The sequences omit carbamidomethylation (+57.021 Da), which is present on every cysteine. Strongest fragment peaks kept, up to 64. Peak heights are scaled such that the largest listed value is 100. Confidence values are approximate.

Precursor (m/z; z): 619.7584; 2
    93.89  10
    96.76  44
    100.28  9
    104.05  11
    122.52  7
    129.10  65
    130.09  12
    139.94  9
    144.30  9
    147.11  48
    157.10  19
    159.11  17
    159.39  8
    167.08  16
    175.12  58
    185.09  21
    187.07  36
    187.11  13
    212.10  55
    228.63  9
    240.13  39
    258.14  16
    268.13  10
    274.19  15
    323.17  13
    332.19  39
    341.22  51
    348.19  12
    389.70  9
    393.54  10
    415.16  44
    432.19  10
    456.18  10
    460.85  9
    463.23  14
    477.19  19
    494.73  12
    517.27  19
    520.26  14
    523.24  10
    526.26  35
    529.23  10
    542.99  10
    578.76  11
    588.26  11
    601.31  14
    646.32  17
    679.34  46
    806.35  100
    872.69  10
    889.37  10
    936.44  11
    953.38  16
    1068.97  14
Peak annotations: 175.12 -> y1, 274.19 -> y2, 517.27 -> y4, 646.32 -> y5, 806.35 -> y6, 953.38 -> y7, 477.19 -> y7++, 187.07 -> b2, 268.13 -> b3-H2O, 415.16 -> b4-H2O, 258.14 -> a3, 104.05 -> Imm-M
Best candidate: EGVM(+15.99)CEENVR
Chance of being right: 99%
Molecular formula: C47H79N15O20S2
Calculated monoisotopic mass: 1237.5067 Da
Mass error: -3.6 ppm
Matched intensity: 31%
Cleavages seen: 7 of 9
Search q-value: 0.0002
Source protein: Tr-type G domain-containing protein (TRIADDRAFT_37398, B3RSP1)
Location: 659-668
Measured neutral mass: 1237.502 Da

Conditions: The sample derives from Trichoplax sp. H2. Sample conditions: material: whole animals. Digestion protease: trypsin. Tandem mass spectra were obtained on Q Exactive by means of HCD fragmentation.